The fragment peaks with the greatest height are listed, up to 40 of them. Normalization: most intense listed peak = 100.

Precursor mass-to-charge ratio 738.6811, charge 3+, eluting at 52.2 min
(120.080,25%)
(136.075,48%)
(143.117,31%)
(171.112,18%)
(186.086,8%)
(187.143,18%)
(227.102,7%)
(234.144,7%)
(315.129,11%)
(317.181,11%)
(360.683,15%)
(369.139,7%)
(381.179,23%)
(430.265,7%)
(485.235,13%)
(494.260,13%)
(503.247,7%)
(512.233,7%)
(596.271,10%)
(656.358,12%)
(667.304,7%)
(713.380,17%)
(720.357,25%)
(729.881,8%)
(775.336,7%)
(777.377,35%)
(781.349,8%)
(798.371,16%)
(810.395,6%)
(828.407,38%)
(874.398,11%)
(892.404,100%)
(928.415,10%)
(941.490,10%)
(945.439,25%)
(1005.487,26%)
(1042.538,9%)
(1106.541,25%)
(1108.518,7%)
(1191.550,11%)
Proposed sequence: AVANEAGANFYTIN[Deamidated]GPELM[Oxidation]SK
Probability correct: 50%
Runners-up: AVANEAGANFYTIN[Deamidated]GPEIM[Oxidation]SK - 50%
Leucine and isoleucine cannot be told apart here.
Measured neutral mass: 2213.021 Da
Peaks accounted for for the leading candidate: 892.40 [y8], 136.08 [Imm-Y], 828.41 [y8-CH4SO], 777.38 [y7], 143.12 [a2], 1005.49 [y9], 945.44 [b10], 120.08 [Imm-F], 720.36 [y6], 1106.54 [y10], 381.18 [y3], 171.11 [b2], 713.38 [y7-CH4SO], 798.37 [b9], 360.68 [y6^2], 494.26 [y4], 485.24 [b5], 656.36 [y6-CH4SO], 315.13 [internal-ANE], 874.40 [y8-H2O], 317.18 [y3-CH4SO], 1191.55 [b12-H2O], 928.42 [b10-NH3], 941.49 [y9-CH4SO], 596.27 [b7-NH3], 1042.54 [y10-CH4SO], 186.09 [internal-AN], 781.35 [b9-NH3], 227.10 [internal-PE], 234.14 [y2], 503.25 [y9^2], 667.30 [b8-NH3], 430.27 [y4-CH4SO]

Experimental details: The sample derives from Methanococcus maripaludis. Conditions of this sample: material: Strep-Tactin affinity-purified protein complexes. Digestion enzyme: trypsin. Measured on Orbitrap Fusion Lumos.